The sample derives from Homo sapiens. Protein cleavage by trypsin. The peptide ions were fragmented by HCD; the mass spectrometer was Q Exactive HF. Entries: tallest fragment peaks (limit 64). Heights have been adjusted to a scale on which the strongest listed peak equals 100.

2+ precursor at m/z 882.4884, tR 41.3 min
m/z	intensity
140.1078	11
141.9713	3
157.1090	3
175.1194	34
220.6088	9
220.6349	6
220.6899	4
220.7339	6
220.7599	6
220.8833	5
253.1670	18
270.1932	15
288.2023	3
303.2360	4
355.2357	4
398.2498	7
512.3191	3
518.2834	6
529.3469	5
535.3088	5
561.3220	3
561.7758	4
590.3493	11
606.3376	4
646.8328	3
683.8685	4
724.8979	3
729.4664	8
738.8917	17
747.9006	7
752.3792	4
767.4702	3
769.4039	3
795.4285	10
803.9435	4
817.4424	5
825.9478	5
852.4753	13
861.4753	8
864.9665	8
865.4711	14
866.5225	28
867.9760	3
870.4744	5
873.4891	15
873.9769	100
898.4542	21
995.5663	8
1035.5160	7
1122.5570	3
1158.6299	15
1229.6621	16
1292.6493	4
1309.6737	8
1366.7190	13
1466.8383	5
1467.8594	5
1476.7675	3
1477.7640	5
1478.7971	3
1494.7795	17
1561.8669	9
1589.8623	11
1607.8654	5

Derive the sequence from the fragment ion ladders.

The precursor, m/z 882.4884 with charge state 2+, has neutral mass 1762.962 Da.

y ions read from the C-terminal end; the starting point is water plus a proton (19.018):
y1 175.1194: +156.1016 = R
y2 288.2023: +113.0829 = L/I
y4 529.3469: +241.1446 = a gap that could be L/I + Q
y6 729.4664: +200.1195 = a gap that could be L/I + S, or T + V
y7 866.5225: +137.0561 = H
y8 995.5663: +129.0438 = E
y9 1158.6299: +163.0636 = Y
y10 1229.6621: +71.0322 = A
y11 1366.7190: +137.0569 = H
y12 1494.7795: +128.0605 = Q
From the last y ion to the whole peptide (MH+): 269.19 = a gap that could be L/I + R

With a proton (1.007) as the starting point, the b ladder from the N-terminus reads:
b2 270.1932: +269.1859 = a gap that could be L/I + R
b3 398.2498: +128.0566 = Q
b4 535.3088: +137.0590 = H
b5 606.3376: +71.0288 = A
b6 769.4039: +163.0663 = Y
b7 898.4542: +129.0503 = E
b8 1035.5160: +137.0618 = H
b9 1122.5570: +87.0410 = S
b11 1292.6493: +170.0923 = a gap that could be A + V, or G + L/I
b(n) 1476.7675: +184.1182 = a gap that could be A + L/I
b(n) 1589.8623: +113.0948 = L/I
Step from the last b ion to MH+ less water: 156.10 = R

Given the precursor mass, the b ion at 1122.5570 and the y ion at 529.3469 break bonds that are 113.07 apart: L/I
Given the precursor mass, the b ion at 1292.6493 and the y ion at 529.3469 break bonds that are 57.02 apart: G

The steps fix [269.1859 Da]QHAYEHSLG[184.1182 Da]LR, where a mass stands for residues that they leave open. L is written for L/I.

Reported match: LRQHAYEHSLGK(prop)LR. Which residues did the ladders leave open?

Gap 269.1859 -> LR (269.185)
Gap 184.1182 -> K(prop) (184.121)
Peptide mass: 1762.959 Da (calculated).

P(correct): 0.90
Matched peaks:
y1-H2O+ 157.1090
y1+ 175.1194
b2-NH3+ 253.1670
b2+ 270.1932
y2+ 288.2023
internal LGK(prop) 355.2357
b3+ 398.2498
y4-NH3+ 512.3191
b4-NH3+ 518.2834
y4+ 529.3469
b4+ 535.3088
b9++ 561.7758
b5+ 606.3376
b11++ 646.8328
y11++ 683.8685
y6+ 729.4664
b12++ 738.8917
y12++ 747.9006
b6-NH3+ 752.3792
b6+ 769.4039
b13++ 795.4285
y13-NH3++ 817.4424
y13++ 825.9478
y7+ 866.5225
parent-H2O++ 873.4891
parent-NH3++ 873.9769
b7+ 898.4542
y8+ 995.5663
b8+ 1035.5160
b9+ 1122.5570
y9+ 1158.6299
y10+ 1229.6621
b11+ 1292.6493
y11+ 1366.7190
b12+ 1476.7675
y12-NH3+ 1477.7640
y12+ 1494.7795
a13+ 1561.8669
b13+ 1589.8623